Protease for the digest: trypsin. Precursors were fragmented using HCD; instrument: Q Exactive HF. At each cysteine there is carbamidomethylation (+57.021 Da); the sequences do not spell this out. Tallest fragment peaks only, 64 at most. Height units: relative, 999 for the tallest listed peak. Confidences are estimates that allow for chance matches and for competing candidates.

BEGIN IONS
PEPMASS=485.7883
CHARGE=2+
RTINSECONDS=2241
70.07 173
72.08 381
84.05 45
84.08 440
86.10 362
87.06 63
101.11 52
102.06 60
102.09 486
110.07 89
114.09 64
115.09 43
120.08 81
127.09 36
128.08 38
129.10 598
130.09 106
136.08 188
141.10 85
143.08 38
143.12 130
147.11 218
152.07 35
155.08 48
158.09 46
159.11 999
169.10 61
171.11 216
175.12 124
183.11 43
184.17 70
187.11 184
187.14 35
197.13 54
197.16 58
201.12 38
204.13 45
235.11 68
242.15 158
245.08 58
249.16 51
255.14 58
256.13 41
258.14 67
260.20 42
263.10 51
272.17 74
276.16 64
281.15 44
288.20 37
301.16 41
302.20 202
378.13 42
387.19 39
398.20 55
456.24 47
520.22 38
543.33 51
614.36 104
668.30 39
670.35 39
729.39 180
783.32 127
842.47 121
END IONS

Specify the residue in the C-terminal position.
It is arginine (R).

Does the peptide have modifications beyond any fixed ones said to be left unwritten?
No, none.

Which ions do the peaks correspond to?
175.12 is y1; 272.17 is y2; 543.33 is y5; 614.36 is y6; 729.39 is y7; 842.47 is y8; 158.09 is y1-NH3; 255.14 is y2-NH3; 101.11 is a1; 70.07 is immonium P; 84.08 is immonium K-NH3; 86.10 is immonium L/I

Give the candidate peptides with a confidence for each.
KLDAALSPR
Estimated confidence: firm, 99%
Close rivals: none close

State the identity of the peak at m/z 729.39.
The signal at m/z 729.39 corresponds to y7, namely the last 7 residues (DAALSPR), charge 1+.

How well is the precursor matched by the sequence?
Calculation gives m/z 485.7876, hence an error of +1.4 ppm.